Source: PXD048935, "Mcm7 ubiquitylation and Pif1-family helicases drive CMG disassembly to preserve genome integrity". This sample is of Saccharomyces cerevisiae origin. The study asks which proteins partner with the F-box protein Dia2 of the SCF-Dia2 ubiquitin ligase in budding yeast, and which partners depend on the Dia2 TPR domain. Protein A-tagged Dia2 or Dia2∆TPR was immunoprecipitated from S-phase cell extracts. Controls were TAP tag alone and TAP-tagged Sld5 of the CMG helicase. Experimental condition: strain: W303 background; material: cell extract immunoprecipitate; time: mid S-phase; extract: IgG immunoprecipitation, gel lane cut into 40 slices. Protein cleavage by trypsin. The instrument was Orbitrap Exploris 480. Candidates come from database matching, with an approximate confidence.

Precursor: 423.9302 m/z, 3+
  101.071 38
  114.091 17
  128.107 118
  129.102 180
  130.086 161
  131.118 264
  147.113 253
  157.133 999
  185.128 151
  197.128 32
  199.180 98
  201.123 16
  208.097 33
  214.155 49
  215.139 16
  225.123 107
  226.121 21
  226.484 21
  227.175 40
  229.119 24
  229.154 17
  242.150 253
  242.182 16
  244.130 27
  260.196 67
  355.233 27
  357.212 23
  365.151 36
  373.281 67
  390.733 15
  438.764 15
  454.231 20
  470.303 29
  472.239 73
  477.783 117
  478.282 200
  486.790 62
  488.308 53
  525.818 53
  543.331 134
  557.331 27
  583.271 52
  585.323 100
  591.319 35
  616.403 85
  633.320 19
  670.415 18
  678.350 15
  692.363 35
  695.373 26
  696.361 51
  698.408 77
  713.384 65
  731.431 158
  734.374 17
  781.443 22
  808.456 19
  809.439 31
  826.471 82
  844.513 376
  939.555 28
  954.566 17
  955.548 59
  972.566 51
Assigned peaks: 147.113 -> y(1); 260.196 -> y(2); 373.281 -> y(3); 488.308 -> y(4); 616.403 -> y(5); 731.431 -> y(6); 844.513 -> y(7); 972.566 -> y(8); 486.790 -> y(8)++; 543.331 -> y(9)++; 185.128 -> b(2); 129.102 -> y(1)-H2O; 130.086 -> y(1)-NH3; 357.212 -> y(6)-H2O++; 954.566 -> y(8)-H2O; 955.548 -> y(8)-NH3; 477.783 -> y(8)-H2O++; 157.133 -> a(2); 199.180 -> int(IL-CO); 201.123 -> int(LD-CO); 214.155 -> int(LQ-CO); 227.175 -> int(IL); 229.119 -> int(LD); 242.150 -> int(LQ); 244.130 -> int(DK); 355.233 -> int(ILQ); 472.239 -> int(LDKD); 101.071 -> immonium Q
Rank 1: AILQLDKDLLK, high, 99%
Monoisotopic mass: 1268.7704 Da; Species: Saccharomyces cerevisiae; Neutral mass: 1268.769 Da; Order not fixed by the main ion series: A1-I2